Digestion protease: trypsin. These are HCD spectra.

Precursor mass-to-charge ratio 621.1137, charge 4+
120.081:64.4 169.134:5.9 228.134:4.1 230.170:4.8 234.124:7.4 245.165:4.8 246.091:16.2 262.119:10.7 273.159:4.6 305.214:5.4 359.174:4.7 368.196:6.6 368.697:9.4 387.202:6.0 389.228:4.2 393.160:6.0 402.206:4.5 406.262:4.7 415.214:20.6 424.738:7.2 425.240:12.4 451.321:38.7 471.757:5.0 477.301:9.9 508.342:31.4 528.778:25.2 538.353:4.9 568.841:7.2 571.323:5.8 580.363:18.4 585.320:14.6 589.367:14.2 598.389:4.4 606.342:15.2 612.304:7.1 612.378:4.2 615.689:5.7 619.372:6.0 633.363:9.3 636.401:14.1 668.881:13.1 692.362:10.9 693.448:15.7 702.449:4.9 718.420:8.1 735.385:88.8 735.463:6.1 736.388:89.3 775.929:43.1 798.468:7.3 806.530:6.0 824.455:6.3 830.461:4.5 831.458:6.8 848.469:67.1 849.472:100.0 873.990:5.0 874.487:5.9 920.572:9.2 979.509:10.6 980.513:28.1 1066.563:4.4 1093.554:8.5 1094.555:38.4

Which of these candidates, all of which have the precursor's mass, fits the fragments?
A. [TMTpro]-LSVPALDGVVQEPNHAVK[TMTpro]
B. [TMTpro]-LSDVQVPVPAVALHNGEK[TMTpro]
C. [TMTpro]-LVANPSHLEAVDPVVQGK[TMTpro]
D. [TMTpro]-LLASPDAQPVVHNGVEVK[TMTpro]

Answer C: [TMTpro]-LVANPSHLEAVDPVVQGK[TMTpro]. The matched b and y ions number 1 for A, 2 for B, 12 for C and 2 for D.

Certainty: confident
Labelled peaks: 451.321 [y1] | 508.342 [y2] | 636.401 [y3] | 735.463 [y4] | 702.449 [b4] | 568.841 [b8++] | 633.363 [b9++] | 668.881 [b10++] | 718.420 [b11++] | 775.929 [b12++] | 824.455 [b13++] | 873.990 [b14++] | 619.372 [y3-NH3] | 305.214 [cleaved tag] | 874.487 [b14++ iso1]